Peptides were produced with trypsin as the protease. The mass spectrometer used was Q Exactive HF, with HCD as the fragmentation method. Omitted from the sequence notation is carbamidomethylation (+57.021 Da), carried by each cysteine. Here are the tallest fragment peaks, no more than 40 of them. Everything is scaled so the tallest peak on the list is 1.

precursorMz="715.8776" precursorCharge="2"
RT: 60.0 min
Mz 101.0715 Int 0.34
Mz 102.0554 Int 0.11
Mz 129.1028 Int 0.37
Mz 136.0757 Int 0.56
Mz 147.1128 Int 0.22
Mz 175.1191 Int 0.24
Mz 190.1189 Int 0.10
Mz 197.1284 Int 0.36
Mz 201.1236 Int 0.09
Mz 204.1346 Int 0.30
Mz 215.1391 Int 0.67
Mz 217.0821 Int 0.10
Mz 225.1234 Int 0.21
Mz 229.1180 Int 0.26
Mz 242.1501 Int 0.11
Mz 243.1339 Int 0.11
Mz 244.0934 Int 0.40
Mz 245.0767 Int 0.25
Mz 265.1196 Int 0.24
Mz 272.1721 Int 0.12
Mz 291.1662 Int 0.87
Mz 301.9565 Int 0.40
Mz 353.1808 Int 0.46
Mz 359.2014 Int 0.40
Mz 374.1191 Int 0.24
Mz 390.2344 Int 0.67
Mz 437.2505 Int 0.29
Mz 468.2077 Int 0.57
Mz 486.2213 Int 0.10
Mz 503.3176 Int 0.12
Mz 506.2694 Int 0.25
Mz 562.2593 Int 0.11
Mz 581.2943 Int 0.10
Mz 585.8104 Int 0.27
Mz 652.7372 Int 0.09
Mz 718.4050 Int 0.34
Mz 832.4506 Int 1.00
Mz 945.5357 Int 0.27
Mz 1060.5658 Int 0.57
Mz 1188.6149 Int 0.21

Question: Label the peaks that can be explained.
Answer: 832.4506: y8, 291.1662: y3, 215.1391: a2, 390.2344: y4, 468.2077: b4-H2O, 1060.5658: y10, 353.1808: b3-H2O, 244.0934: internal QD, 129.1028: y1-H2O, 101.0715: immonium Q, 718.4050: y7, 204.1346: y2, 585.8104: y11-H2O 2+, 945.5357: y9, 229.1180: internal DI, 147.1128: y1, 1188.6149: y11, 225.1234: b2-H2O, 503.3176: y5, 102.0554: a1, 242.1501: internal LQ, 243.1339: b2, 486.2213: b4, 581.2943: b5-H2O, 201.1236: internal DI-CO

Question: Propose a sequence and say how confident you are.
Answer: ELQDINSQIVSGK (near certain, 99%)

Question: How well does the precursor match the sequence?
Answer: The mass error is -0.4 ppm, as the calculated m/z is 715.8779.